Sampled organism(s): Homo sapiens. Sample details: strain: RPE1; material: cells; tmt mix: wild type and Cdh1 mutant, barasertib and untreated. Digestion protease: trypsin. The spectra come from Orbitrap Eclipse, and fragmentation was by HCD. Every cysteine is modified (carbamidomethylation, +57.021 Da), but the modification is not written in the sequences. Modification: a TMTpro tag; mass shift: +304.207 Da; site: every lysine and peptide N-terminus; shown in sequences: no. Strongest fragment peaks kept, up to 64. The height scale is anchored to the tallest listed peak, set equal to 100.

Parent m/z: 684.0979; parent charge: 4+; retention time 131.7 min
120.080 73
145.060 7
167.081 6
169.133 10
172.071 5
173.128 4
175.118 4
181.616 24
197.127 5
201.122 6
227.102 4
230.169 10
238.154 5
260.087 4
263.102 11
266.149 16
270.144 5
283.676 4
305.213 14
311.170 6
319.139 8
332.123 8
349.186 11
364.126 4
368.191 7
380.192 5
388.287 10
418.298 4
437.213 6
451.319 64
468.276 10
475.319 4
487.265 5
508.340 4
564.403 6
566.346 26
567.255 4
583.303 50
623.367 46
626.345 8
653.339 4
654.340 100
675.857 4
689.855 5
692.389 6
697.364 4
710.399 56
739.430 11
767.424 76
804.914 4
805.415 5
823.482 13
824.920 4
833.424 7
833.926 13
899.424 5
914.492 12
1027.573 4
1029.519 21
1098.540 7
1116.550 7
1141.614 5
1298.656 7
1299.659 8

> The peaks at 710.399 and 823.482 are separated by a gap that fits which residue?
With a residue mass of 113.084, leucine or isoleucine (L/I) matches the gap of 113.083.

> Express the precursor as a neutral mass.
In daltons, 2732.362, from (m/z − 1.00728) × 4.

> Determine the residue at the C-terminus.
Lysine, K.

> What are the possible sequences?
YDAIFDSLS[Phospho]PVNGFLSGDK [95%]

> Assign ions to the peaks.
ion	m/z
y1	451.32
y2	566.35
y2++	283.68
y3	623.37
y4	710.40
y5	823.48
y7	1027.57
y8	1141.61
b1	468.28
b2	583.30
b3	654.34
b4	767.42
b5	914.49
b6	1029.52
b7	1116.55
y4-H2O	692.39
b7-H2O	1098.54
b9-H3PO4	1298.66
a3	626.35
a4	739.43
int(SG)	145.06
int(PV-CO)	169.13
int(NG)	172.07
int(SL-CO)	173.13
int(PV)	197.13
int(SL)	201.12
int(SGD)	260.09
int(FD)	263.10
int(PVN)	311.17
int(NGF)	319.14
int(S[Phospho]PV)	364.13
int(PVNG)	368.19
imm. F	120.08
intact tag	305.21
b9-H3PO4 isotope	1299.66

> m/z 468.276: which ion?
The m/z 468.276 peak is b1, meaning the first residue (Y), charge 1+.

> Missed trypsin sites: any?
It has none.